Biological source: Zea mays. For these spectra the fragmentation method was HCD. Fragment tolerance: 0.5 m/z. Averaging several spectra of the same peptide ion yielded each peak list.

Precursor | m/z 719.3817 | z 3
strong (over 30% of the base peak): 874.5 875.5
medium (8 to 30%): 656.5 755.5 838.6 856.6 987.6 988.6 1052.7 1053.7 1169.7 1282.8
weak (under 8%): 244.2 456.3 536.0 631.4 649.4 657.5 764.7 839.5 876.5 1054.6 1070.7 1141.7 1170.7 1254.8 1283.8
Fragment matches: y8 = 874.5 | y9 = 987.6 | b4 = 456.3 | b6 = 656.5 | b7 = 755.5 | b8 = 856.6 | b10 = 1070.7 | b10^2+ = 536.0 | b11 = 1169.7 | b12 = 1282.8 | y2-H2O = 244.2 | b8-H2O = 838.6 | b10-H2O = 1052.7 | a11 = 1141.7 | a12 = 1254.8 | b6 13C = 657.5 | y8 13C = 875.5 | y9 13C = 988.6 | b10-H2O 13C = 1053.7 | b11 13C = 1170.7 | b12 13C = 1283.8
Top candidate: RANNVTVTLTVIPEEADASR, very likely
PTMs: none
Calculated mass: 2155.1233 Da
Matched intensity: 94%
Cleavages seen: 7 of 19
Stretches of unproven order: R1-N4, V5-T6, L9-T10, P13-R20